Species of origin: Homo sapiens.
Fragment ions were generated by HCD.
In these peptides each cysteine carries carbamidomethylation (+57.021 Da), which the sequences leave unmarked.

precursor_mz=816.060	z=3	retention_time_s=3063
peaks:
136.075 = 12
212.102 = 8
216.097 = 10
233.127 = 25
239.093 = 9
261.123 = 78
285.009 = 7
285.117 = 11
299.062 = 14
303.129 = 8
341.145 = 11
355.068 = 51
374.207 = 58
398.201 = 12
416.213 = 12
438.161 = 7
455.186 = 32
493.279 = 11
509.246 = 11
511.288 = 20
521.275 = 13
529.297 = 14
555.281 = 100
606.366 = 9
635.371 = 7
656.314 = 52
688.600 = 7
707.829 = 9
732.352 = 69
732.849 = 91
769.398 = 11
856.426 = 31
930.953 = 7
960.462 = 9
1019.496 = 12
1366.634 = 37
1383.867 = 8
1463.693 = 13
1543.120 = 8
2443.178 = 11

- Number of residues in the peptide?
  Residues: 21.

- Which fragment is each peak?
  Y immonium: 136.075
b2: 216.097
b3-H2O: 285.117
b3: 303.129
internal PNE: 341.145
b4-H2O: 398.201
b4: 416.213
internal PNEN: 455.186
y4: 509.246
b5-H2O: 511.288
b5: 529.297
y5: 656.314
y12^2+: 732.352
y12^2+ isotope: 732.849
y6: 769.398
y7: 856.426
y8: 1019.496
y11: 1366.634
y12: 1463.693

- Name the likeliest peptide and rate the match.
  TNSLLPNENPPSYYSIFNYGR, 0.99

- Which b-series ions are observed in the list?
  b2, b3, b4 and b5.

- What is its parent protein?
  Transmembrane protein 171 (TMEM171, Q8WVE6), residues 242 to 262.